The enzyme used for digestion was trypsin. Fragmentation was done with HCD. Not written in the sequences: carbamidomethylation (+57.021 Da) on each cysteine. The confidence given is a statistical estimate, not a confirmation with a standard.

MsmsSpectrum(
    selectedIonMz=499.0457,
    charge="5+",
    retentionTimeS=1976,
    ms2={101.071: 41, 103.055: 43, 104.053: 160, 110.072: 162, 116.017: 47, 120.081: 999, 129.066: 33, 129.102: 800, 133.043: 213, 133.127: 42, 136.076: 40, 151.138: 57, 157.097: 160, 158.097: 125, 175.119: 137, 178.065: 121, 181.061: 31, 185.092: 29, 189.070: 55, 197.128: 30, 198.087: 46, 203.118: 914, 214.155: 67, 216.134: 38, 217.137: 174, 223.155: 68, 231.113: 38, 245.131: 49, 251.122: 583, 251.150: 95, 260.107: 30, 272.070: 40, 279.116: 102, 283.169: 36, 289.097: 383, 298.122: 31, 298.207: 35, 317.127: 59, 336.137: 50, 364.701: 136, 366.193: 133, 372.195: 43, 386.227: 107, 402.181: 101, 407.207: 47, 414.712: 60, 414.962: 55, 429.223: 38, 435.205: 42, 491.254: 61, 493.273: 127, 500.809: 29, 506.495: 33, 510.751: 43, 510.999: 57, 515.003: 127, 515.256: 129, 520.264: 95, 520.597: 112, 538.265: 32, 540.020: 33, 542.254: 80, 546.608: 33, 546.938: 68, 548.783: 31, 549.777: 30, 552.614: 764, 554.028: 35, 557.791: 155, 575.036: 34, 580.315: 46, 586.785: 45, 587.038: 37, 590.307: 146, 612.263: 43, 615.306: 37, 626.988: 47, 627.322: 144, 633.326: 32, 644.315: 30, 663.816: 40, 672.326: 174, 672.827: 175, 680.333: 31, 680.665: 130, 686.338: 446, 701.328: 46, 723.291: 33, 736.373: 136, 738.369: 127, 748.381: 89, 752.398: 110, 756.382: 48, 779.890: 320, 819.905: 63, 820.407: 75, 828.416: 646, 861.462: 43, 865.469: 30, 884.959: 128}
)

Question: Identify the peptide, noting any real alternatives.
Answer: {"FMGVCQLPSKNDEKEYPHRR": "high"}

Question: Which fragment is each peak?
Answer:
  120.081 imm F
  129.102 internal-GV-28
  552.614 y13(3+)
  828.416 y13(2+)
  251.122 a2
  686.338 y16(3+)
  289.097 internal-CQ
  779.890 y12(2+)
  133.043 imm C(cam)
  672.827 y10(2+) isotope
  672.326 y10(2+)
  110.072 imm H
  104.053 imm M
  157.097 internal-GV
  557.791 y8(2+)
  590.307 y14(3+)
  175.119 y1
  736.373 y11(2+)
  364.701 y5(2+)
  884.959 y14(2+)
  738.369 y18(3+)
  493.273 y7(2+)
  520.597 y12(3+) isotope
  279.116 b2
  402.181 internal-CQL
  520.264 y12(3+)
  542.254 internal-PSKND
  820.407 y13-17(2+) isotope
  819.905 y13-17(2+)
  491.254 y11(3+)
  317.127 internal-GVC
  189.070 internal-MG
  336.137 b3
  372.195 y8(3+)
  435.205 b4
  101.071 imm Q
  663.816 y10-17(2+)
  136.076 imm Y
  429.223 y6(2+)
  216.134 internal-SK
  615.306 y9(2+)
  283.169 y4(2+)
  723.291 b6
  548.783 y8-18(2+)
  260.107 internal-VC
  185.092 internal-PS

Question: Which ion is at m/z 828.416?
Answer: m/z 828.416 is assigned as y13(2+), that is, the last 13 residues (PSKNDEKEYPHRR), charge 2+.

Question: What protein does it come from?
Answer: DNA polymerase beta (POLB, P06746), residues 235 to 254.